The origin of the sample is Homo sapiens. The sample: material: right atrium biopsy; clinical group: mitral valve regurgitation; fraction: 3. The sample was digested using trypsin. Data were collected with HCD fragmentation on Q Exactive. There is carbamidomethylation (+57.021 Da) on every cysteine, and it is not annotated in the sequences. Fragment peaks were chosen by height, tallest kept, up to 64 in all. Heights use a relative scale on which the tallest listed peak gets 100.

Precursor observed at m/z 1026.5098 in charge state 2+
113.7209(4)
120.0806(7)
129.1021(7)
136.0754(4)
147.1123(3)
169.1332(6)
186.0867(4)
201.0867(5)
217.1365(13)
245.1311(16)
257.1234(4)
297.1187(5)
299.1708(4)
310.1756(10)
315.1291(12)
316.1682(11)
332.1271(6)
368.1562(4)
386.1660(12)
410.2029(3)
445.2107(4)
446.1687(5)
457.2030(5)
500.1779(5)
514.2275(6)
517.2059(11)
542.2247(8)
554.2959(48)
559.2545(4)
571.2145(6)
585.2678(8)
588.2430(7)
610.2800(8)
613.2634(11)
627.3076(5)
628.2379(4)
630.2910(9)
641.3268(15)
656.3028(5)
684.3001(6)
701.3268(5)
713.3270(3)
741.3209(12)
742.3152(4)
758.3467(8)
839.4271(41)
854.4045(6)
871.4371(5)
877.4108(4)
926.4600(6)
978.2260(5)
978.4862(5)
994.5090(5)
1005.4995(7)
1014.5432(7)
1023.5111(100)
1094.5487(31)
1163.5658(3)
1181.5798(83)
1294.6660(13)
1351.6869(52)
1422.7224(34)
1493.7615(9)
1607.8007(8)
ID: IMAENAAGISAPSPTSPFYK
Assignment confidence: 0.99
Theoretical neutral mass: 2051.0034 Da; Precursor mass error: +0.8 ppm; Intensity explained: 84%; Bond coverage: 16 of 19; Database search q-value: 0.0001; Organism: Homo sapiens; Residues the ladder does not order: I1-M2, P14-T15, P17-F18
Fragment matches:
1023.5111	y9
1181.5798	y11
1351.6869	y13
554.2959	y4
839.4271	y7
1422.7224	y14
1094.5487	y10
245.1311	b2
641.3268	y5
217.1365	a2
1294.6660	y12
315.1291	int(AEN)
741.3209	b8-17
386.1660	int(AENA)
613.2634	b6-17
316.1682	b3
310.1756	y2
630.2910	b6
1493.7615	y15
758.3467	b8
542.2247	b5-17
1607.8007	y16
129.1021	y1-18
120.0806	immonium F
1005.4995	y9-18
684.3001	b7-17
332.1271	int(MAE)
854.4045	b9-17
926.4600	y8
201.0867	int(AE)
446.1687	int(MAEN)
871.4371	b9
701.3268	b7
297.1187	int(AEN-18)
445.2107	b4
257.1234	int(NAA)
559.2545	b5
186.0867	int(NA)
136.0754	immonium Y
147.1123	y1
1163.5658	y11-18